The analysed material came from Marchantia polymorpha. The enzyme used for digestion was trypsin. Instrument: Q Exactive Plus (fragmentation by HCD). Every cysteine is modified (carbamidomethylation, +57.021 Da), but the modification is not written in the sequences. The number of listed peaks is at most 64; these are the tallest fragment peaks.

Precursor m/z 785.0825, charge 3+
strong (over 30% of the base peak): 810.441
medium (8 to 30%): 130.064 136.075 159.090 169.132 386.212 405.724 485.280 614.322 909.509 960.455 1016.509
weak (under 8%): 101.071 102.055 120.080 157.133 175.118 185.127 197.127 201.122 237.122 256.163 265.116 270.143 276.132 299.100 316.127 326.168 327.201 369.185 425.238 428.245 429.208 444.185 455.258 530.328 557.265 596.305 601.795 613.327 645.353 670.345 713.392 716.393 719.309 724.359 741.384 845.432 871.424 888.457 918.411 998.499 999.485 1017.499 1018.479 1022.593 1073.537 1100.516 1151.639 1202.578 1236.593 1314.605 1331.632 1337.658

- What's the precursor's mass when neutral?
  M = (m/z − 1.00728) × 3 = 2352.226 Da.

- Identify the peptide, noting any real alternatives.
  * AIAATNAGAFQWEIVPVEVPGGR [99%]

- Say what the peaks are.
  imm. Q 101.07, imm. E 102.06, imm. F 120.08, a2 157.13, imm. W 159.09, int(VP-CO) 169.13, y1 175.12, b2 185.13, int(VP) 197.13, b3 256.16, int(FQ) 276.13, int(WE) 316.13, int(PVE) 326.17, b4 327.20, y4-NH3 369.19, y4 386.21, y8 2+ 405.72, int(VPVE) 425.24, b5 428.25, int(WEI) 429.21, int(QWE) 444.19, y9 2+ 455.26, y5 485.28, int(QWEI) 557.27, b7-NH3 596.31, b7 613.33, y6 614.32, b8 670.35, y7 713.39, b9-NH3 724.36, b9 741.38, y8 810.44, b10-NH3 871.42, b10 888.46, y9 909.51, b11-H2O 998.50, b11-NH3 999.49, b11 1016.51, y10 1022.59, y11 1151.64, b12 1202.58, b13-NH3 1314.61, b13 1331.63

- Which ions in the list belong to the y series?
  y1, y4, y5, y6, y7, y8, y9, y10 and y11.

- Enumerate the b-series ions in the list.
  b2, b3, b4, b5, b7, b8, b9, b10, b11, b12 and b13.

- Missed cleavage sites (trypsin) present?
  No site was missed.